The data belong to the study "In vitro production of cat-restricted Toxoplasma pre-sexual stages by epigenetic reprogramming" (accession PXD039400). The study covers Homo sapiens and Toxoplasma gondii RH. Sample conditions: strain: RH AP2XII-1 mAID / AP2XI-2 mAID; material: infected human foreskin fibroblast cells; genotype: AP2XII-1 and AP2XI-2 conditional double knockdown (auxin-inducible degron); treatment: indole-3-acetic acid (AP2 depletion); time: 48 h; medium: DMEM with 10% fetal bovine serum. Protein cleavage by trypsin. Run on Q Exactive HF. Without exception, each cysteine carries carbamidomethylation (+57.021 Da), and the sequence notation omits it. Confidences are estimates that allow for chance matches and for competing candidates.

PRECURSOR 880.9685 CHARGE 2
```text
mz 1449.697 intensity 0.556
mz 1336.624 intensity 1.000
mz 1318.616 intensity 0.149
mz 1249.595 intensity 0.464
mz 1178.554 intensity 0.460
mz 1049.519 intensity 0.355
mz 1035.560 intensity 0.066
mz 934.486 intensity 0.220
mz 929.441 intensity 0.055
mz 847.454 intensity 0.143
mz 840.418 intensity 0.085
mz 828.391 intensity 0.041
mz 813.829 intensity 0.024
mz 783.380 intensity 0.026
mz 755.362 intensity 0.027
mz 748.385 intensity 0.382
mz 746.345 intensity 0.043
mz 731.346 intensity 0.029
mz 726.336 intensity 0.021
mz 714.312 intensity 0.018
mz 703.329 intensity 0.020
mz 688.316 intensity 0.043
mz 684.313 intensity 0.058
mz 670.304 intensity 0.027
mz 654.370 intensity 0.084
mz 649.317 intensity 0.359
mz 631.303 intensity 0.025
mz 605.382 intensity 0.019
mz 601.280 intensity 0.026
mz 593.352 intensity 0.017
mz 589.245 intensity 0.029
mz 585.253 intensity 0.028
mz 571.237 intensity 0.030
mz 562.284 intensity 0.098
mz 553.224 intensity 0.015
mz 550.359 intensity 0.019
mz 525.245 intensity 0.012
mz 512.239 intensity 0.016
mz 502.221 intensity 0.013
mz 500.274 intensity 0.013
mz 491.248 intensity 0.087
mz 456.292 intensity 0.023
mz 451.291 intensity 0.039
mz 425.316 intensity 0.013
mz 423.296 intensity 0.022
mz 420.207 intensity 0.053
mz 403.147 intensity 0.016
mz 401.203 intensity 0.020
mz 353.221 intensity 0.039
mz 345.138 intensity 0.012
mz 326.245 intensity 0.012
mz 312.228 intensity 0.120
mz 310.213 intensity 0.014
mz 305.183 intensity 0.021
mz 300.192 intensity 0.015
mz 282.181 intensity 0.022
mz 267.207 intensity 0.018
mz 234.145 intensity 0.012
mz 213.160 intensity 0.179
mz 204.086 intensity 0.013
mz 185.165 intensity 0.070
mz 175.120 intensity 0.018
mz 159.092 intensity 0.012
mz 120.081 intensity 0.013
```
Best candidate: VLVLSAEDSVVSAADASK (confidence 99%)
Chemical formula: C75H129N19O29; Explained intensity: 81%; Bonds covered: 15 of 17; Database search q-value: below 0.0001; Precursor neutral mass: 1759.922 Da
Marked peaks: 185.165: a2+, 213.160: b2+, 234.145: y2+, 282.181: int. VLS-H2O, 300.192: int. VLS, 305.183: y3+, 312.228: b3+, 326.245: int. LVL, 345.138: int. SAAD, 401.203: int. LSAE, 403.147: int. SAED, 420.207: y4+, 425.316: b4+, 491.248: y5+, 562.284: y6+, 631.303: y7-H2O+, 649.317: y7+, 748.385: y8+, 847.454: y9+, 934.486: y10+, 1049.519: y11+, 1178.554: y12+, 1249.595: y13+, 1318.616: y14-H2O+, 1336.624: y14+, 1449.697: y15+